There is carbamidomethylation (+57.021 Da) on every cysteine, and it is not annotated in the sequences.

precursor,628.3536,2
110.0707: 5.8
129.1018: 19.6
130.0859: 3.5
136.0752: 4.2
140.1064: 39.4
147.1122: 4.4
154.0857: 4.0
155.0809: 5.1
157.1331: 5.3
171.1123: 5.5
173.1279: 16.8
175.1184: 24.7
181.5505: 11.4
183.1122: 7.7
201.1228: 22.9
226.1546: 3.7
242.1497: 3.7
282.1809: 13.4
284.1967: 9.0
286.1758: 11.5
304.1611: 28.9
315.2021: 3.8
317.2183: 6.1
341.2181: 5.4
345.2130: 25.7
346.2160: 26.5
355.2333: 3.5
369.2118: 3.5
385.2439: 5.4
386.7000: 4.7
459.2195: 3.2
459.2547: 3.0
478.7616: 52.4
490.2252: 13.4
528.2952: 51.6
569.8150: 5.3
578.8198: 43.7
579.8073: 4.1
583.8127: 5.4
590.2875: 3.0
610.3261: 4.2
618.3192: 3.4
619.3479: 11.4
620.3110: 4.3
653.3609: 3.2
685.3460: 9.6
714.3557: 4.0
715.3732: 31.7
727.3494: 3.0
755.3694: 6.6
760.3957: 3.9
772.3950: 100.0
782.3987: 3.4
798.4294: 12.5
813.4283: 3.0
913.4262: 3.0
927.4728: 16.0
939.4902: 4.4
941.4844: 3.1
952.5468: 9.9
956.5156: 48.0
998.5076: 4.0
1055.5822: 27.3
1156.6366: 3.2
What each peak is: 175.1184 = y1+ +R, 304.1611 = y2+ +E, 490.2252 = y4+ +GE, 618.3192 = y5+ +K, 715.3732 = y6+ +P, 772.3950 = y7+ +G, 386.7000 = y7++, 956.5156 = y8+ +K[+56.0262], 478.7616 = y8++, 1055.5822 = y9+ +V, 528.2952 = y9++, 1156.6366 = y10+ +T, 578.8198 = y10++, 201.1228 = b2+ +VT, 952.5468 = b9+, 755.3694 = y7-NH3+, 939.4902 = y8-NH3+, 569.8150 = y10-H2O++, 183.1122 = b2-H2O+, 282.1809 = b3-H2O+, 173.1279 = a2+, 619.3479 = parent-H2O++, 155.0809 = int(GP), 226.1546 = int(PK), 242.1497 = int(K[+56.0262]G), 284.1967 = int(VK[+56.0262]), 341.2181 = int(VK[+56.0262]G), 385.2439 = int(TVK[+56.0262])
First choice: VTVK[+56.0262]GPKGEER
Confidence: high, 90%
Mods: propionylation on K4 | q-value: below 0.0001 | Taxon: Homo sapiens

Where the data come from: Species listed for the study: Escherichia coli and Homo sapiens. Recorded for this sample: strain: A549; material: cells; treatment: no fixation; dose: 1 mM labeling reagent; time: 30 min labeling; medium: Ham's F-12K with 10% FBS. The sample was digested using trypsin. Acquired on Orbitrap Eclipse with HCD.